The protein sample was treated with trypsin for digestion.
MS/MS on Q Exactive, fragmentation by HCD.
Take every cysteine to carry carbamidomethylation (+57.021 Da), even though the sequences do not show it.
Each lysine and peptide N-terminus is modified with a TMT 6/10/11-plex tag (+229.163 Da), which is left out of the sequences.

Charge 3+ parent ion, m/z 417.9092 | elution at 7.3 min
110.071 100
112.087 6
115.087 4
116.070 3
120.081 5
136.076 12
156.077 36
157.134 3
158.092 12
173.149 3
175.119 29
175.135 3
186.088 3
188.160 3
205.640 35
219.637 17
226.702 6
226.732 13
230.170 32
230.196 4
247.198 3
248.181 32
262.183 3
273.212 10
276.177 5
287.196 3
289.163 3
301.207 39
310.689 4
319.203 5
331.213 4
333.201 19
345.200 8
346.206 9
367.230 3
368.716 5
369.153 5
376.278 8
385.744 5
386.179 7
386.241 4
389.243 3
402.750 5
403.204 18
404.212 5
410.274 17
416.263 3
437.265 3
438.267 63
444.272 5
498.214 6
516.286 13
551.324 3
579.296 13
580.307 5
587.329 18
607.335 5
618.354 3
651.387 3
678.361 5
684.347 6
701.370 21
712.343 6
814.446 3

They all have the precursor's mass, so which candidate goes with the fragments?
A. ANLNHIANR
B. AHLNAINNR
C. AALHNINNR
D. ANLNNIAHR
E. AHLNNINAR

B, sequence AHLNAINNR.

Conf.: probable, 90%
What each peak is: 175.12 is y1+; 289.16 is y2+; 403.20 is y3+; 516.29 is y4+; 587.33 is y5+; 701.37 is y6+; 814.45 is y7+; 301.21 is b1+; 438.27 is b2+; 219.64 is b2++; 276.18 is b3++; 333.20 is b4++; 368.72 is b5++; 158.09 is y1-NH3+; 386.18 is y3-NH3+; 684.35 is y6-NH3+; 416.26 is b6-H2O++; 273.21 is a1+; 410.27 is a2+; 186.09 is int(NA); 110.07 is imm. H; 112.09 is imm. R-NH3; 230.17 is intact tag; 404.21 is y3+ iso1